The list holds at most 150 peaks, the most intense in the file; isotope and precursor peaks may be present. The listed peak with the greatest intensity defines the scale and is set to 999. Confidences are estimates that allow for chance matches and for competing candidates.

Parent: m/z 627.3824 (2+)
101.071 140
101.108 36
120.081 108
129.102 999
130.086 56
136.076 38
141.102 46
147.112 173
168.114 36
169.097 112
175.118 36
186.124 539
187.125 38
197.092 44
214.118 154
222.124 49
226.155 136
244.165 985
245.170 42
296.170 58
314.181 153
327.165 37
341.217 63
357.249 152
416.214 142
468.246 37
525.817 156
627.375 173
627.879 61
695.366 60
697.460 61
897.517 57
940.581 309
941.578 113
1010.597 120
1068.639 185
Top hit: GKQGSVLQVLPK - 0.99
Mods: none
Chemical formula: C56H100N16O16
Error: -0.1 ppm
Share of listed intensity explained: 83%
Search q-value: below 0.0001
Precursor neutral mass: 1252.750 Da
Identified fragments: imm. Q 101.071 | imm. K 101.108 | y1-H2O 129.102 | y1-NH3 130.086 | y1 147.112 | b2-H2O 168.114 | b2-NH3 169.097 | b2 186.124 | b2 iso1 187.125 | y2-H2O 226.155 | y2 244.165 | y2 iso1 245.170 | b3-H2O 296.170 | b3 314.181 | VLQ internal 341.217 | y3 357.249 | y10-H2O²⁺ 525.817 | y6 697.460 | b9 897.517 | y9 940.581 | y9 iso1 941.578 | b10 1010.597 | y10 1068.639

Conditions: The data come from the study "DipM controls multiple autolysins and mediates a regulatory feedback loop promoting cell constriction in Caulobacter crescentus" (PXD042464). The sample comes from Caulobacter vibrioides. The proteins underwent trypsin digestion. Tandem mass spectra were obtained on Q Exactive Plus by means of HCD fragmentation.